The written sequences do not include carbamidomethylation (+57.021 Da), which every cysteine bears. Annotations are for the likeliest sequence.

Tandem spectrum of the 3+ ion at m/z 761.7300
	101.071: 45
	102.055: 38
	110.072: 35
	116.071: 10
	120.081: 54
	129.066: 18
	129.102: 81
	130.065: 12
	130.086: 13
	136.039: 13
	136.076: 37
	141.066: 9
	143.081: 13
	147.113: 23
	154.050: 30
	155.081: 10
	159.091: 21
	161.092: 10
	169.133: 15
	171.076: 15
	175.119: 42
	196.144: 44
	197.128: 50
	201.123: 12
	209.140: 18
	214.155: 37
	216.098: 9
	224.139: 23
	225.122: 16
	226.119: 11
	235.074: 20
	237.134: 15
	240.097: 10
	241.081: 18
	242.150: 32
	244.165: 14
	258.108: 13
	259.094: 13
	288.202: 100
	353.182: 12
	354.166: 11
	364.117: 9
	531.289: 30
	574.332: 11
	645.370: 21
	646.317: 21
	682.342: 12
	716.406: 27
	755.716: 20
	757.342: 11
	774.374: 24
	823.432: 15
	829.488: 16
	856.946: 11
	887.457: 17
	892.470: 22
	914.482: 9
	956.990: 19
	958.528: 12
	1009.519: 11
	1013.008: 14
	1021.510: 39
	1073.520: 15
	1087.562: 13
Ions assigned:
- y1 +R, 175.119
- y2 +L, 288.202
- y4 +QD, 531.289
- y5 +D, 646.317
- y6 +Q, 774.374
- y7 +I, 887.457
- y9 +GE, 1073.520
- y14++, 856.946
- y15++ +A, 892.470
- y16++ +E, 956.990
- y17++ +E, 1021.510
- b2 +QL, 242.150
- y6-NH3, 757.342
- b2-H2O, 224.139
- b2-NH3, 225.122
- b3-H2O, 353.182
- b3-NH3, 354.166
- b7-NH3, 823.432
- a1, 101.071
- a2, 214.155
- p-H2O+++, 755.716
- int(QE-H2O), 240.097
- int(EE-H2O), 241.081
- int(QE), 258.108
- int(EE), 259.094
- imm(E), 102.055
Candidate: QLEEALRIQEGEIQDQDLR
How sure: 90%
Elemental formula: C95H159N29O36
Species: Homo sapiens
Observed mass: 2282.168 Da
Order not fixed by the main ion series: Q1-L2, L6-E10, G11-E12, Q16-D17

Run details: The material is from Homo sapiens. Sample details: material: peripheral blood mononuclear cells; treatment: inflammatory stimulation; extract: nuclear proteins; method: Q Exactive LC-MS/MS. Peptides were generated by digestion with trypsin. The fragmentation method was HCD.